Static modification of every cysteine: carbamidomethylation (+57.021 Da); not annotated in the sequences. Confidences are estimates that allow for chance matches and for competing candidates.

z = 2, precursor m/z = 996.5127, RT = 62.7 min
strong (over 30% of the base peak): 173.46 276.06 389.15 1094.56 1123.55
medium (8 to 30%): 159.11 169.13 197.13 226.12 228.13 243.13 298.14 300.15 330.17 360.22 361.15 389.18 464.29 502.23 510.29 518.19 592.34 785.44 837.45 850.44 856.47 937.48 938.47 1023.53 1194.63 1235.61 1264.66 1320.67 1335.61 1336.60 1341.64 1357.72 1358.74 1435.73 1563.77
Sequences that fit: {"ITDVQGNAVAWSSAGALGFK": "90%"}
Modifications: none | Elemental formula: C89H138N24O28 | Matched intensity: 21% | Cleavages seen: 9 of 19 | Observed mass: 1991.011 Da | Stretches of unproven order: I1-D3, G6-N7, A8-V9, S12-A14, G15-A16, L17-K20
Annotated peaks:
464.29 y4
592.34 y6
837.45 y9
1023.53 y10
1094.56 y11
1264.66 y13
1435.73 y15
1563.77 y16
330.17 b3
197.13 b2-H2O

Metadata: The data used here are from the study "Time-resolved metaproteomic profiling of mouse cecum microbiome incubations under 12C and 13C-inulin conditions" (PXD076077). Proteolysis: trypsin. MS2 spectra: HCD, acquired on Orbitrap Fusion.